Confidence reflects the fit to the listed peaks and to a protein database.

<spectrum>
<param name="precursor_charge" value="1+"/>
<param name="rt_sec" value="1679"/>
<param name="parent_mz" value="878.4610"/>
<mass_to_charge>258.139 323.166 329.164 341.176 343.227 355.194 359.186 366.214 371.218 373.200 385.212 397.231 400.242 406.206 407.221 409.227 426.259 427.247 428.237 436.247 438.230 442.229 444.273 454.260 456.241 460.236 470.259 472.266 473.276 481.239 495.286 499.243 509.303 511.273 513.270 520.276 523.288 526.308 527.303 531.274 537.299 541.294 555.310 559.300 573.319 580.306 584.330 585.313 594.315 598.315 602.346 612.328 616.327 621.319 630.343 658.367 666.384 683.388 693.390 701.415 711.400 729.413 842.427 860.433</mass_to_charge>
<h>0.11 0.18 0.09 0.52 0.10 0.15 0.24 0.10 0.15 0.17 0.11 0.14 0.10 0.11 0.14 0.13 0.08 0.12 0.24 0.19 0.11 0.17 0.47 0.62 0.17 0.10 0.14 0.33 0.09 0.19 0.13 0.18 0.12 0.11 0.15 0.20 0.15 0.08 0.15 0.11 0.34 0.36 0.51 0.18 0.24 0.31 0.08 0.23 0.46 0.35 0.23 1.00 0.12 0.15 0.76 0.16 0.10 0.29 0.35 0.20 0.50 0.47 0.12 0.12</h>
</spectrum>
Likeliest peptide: VASTITGVM
P(correct): 99%
Competing matches: n/a
Formula: C37H67N9O13S; Monoisotopic mass: 877.4579 Da; Mass error: -4.8 ppm; Bonds covered: 6 of 8; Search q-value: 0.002; Species: Homo sapiens; Observed mass: 877.454 Da
Identified fragments:
612.328  b7-H2O
630.343  b7
454.260  b5-H2O
341.176  b4-H2O
555.310  b6-H2O
711.400  b8-H2O
444.273  a5
729.413  b8
472.266  b5
573.319  b6
359.186  b4
602.346  a7
701.415  a8
520.276  y5
373.200  int. ASTI
621.319  y6
860.433  p-H2O
258.139  b3
473.276  b5 M+1

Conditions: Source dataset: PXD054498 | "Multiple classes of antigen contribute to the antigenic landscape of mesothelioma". The sample under study is from Homo sapiens. The peptides under study were measured in the absence of a protease digestion step. Data acquired on Bruker Daltonics timsTOF series.